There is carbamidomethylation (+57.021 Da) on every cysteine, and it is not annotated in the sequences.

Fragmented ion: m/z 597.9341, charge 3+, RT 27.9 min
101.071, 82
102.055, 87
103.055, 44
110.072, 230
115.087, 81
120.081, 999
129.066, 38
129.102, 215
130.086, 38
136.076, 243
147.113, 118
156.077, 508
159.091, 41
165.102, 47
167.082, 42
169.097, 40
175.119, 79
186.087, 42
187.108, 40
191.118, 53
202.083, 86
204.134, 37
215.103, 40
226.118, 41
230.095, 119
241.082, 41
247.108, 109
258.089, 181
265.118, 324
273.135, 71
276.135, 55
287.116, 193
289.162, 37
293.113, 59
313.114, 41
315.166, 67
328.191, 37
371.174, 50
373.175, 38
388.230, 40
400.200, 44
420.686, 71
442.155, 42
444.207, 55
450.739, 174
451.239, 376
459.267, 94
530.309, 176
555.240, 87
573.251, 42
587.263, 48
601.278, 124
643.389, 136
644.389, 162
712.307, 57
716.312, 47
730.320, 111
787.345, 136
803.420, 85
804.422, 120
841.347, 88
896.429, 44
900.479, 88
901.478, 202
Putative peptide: VDKEDEAFQESNLMH (very strong)
Chemical formula: C75H114N20O29S
Precursor error: +1.3 ppm
Share of listed intensity explained: 41%
Protein: ferroxidase (cp, A0A1S3KL83)
Taxon: Salmo salar
Observed mass: 1790.780 Da
Specificity: one end was not made by the enzyme
Residues the ladder does not order: V1-D2, K3-D5, F8-Q9, S11-N12
Marked peaks:
m/z 101.071: immonium Q
m/z 102.055: immonium E
m/z 110.072: immonium H
m/z 120.081: immonium F
m/z 156.077: y1
m/z 187.108: a2
m/z 215.103: b2
m/z 287.116: y2
m/z 315.166: int SNL
m/z 400.200: y3
m/z 420.686: y7-H2O++
m/z 444.207: int ESNL
m/z 587.263: b5
m/z 601.278: y5
m/z 712.307: y6-H2O
m/z 716.312: b6
m/z 730.320: y6
m/z 787.345: b7
m/z 841.347: y7-NH3

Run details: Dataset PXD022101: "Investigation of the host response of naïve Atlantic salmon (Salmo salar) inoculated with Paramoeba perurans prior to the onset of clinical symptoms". The sample under study is from Salmo salar. The sample: material: blood serum. Proteins were digested with trypsin. Data were collected with HCD fragmentation on Q Exactive.